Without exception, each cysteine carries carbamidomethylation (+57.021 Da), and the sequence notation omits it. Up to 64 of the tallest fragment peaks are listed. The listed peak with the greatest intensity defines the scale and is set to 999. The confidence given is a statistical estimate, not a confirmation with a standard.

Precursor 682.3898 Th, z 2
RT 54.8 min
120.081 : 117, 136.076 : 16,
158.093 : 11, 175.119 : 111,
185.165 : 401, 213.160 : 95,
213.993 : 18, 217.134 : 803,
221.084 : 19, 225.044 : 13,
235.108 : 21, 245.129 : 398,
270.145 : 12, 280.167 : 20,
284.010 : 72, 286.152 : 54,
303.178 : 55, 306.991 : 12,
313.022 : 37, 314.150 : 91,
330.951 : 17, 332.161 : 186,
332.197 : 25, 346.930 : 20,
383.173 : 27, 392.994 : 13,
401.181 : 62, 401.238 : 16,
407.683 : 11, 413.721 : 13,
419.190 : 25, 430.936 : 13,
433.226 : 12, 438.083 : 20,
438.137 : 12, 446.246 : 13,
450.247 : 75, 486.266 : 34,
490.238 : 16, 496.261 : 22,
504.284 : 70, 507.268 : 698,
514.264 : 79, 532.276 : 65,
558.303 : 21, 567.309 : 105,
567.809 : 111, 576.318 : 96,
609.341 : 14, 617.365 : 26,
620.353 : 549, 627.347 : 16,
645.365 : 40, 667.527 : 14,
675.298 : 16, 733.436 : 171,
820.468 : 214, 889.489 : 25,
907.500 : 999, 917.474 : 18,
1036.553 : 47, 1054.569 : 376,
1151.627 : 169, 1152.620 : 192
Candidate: VIPFSSLLGFQR
Est. probability: 99%
Alternatives: nothing close
Mods: none
Precursor mass error: -0.7 ppm
Intensity explained: 86%
Protein: GTPase Era, mitochondrial (ERAL1, O75616)
Residues: 30-41
Neutral mass: 1362.765 Da
Order not fixed by the main ion series: V1-I2
Labelled peaks: y8 907.500; internal-PF-CO 217.134; y4 507.268; y5 620.353; a2 185.165; internal-PF 245.129; y9 1054.569; y7 820.468; internal-PFS 332.161; y6 733.436; y10 1151.627; imm F 120.081; y1 175.119; y10-H2O^2+ isotope 567.809; y10-H2O^2+ 567.309; y10^2+ 576.318; b2 213.160; internal-PFS-H2O 314.150; y3 450.247; internal-PFSSL 532.276; y2 303.178; y2-NH3 286.152; y9-H2O 1036.553; internal-PFSSLL 645.365; y8-H2O 889.489; internal-PFSS 419.190; internal-FS 235.108; internal-SSLL 401.238; y4-NH3 490.238; y1-NH3 158.093

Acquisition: Sample species: Homo sapiens. The protein sample was treated with trypsin for digestion. The data were collected using HCD fragmentation.